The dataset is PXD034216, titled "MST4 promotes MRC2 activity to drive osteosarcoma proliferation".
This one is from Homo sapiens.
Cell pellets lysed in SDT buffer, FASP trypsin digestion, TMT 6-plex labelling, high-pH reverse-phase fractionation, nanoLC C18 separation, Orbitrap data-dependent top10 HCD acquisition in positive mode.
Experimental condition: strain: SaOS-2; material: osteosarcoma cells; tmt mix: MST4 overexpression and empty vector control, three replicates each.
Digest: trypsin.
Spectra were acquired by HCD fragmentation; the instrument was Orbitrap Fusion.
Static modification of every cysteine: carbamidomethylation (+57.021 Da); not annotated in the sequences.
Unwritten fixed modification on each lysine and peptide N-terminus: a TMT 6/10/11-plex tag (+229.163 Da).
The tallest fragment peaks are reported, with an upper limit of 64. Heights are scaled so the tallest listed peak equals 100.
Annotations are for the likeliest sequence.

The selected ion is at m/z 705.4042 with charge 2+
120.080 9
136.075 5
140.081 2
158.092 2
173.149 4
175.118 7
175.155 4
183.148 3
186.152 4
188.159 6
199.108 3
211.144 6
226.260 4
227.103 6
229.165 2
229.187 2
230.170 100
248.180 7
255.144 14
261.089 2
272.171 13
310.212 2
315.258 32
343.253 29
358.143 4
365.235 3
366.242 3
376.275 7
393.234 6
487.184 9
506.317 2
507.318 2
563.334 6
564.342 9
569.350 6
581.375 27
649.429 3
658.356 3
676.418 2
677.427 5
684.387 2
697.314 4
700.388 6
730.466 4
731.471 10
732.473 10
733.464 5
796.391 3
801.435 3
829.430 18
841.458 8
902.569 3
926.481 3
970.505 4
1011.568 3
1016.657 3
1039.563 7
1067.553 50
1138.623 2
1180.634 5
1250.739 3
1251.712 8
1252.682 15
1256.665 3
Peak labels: y1-NH3 158.092 | y1 175.118 | PL-CO internal 183.148 | PE-CO internal 199.108 | PL internal 211.144 | PE internal 227.103 | cleaved tag 230.170 | y2-NH3 255.144 | EM internal 261.089 | y2 272.171 | PLV internal 310.212 | a1 315.258 | b1 343.253 | PEM internal 358.143 | PEME internal 487.184 | b3 569.350 | y5 581.375 | b4 700.388 | a5 801.435 | b5 829.430 | y7 841.458 | b6 926.481 | y8 970.505 | a7 1011.568 | b7 1039.563 | y9 1067.553
Candidates:
  LPEMEPLVPR (firm)
PTMs: only the fixed ones
Calculated monoisotopic mass: 1408.7951 Da
Precursor error: -0.9 ppm
Share of listed intensity explained: 67%
Bond coverage: 9 of 9
Protein match: Pericentriolar material 1 protein (PCM1, Q15154)
Protein positions: 1908-1917
Organism: Homo sapiens
Neutral mass: 1408.794 Da